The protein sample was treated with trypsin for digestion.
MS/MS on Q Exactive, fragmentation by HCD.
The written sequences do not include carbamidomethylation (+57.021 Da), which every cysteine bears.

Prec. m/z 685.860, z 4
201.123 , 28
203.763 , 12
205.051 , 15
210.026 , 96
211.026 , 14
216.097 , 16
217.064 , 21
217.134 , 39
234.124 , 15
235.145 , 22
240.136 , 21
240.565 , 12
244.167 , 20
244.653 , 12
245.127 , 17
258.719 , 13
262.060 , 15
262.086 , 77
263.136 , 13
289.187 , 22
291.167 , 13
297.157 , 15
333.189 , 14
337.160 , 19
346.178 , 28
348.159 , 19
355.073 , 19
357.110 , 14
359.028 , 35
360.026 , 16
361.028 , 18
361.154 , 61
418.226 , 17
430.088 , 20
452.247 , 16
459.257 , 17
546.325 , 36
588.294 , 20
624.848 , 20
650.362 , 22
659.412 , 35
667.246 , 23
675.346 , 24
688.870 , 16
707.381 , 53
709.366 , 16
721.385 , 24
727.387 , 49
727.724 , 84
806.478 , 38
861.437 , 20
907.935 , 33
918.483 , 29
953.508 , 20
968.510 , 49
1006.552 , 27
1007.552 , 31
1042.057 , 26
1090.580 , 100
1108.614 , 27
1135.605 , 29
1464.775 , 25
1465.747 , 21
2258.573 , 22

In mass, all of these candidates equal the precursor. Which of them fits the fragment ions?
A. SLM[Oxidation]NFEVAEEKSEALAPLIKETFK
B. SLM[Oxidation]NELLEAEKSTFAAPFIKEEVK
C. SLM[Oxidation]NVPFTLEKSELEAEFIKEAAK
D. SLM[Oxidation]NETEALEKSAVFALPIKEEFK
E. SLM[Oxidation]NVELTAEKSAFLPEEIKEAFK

Option C, SLM[Oxidation]NVPFTLEKSELEAEFIKEAAK. For the b and y ions, the match counts are 2 for A, 2 for B, 16 for C, 2 for D and 4 for E.

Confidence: confident
Labelled peaks:
201.12 b2
289.19 y3
346.18 internal-PFT
348.16 b3
361.15 internal-M[Oxidation]NV
418.23 y4
459.26 y8-H2O++
546.33 y5
624.85 y11++
659.41 y6
727.39 y19+++
727.72 y19+++ isotope
806.48 y7
861.44 y15++
918.48 y8-NH3
968.51 y17++
1006.55 y9
1007.55 y9 isotope
1042.06 y18++
1090.58 y19++
1135.61 y10
1464.78 y13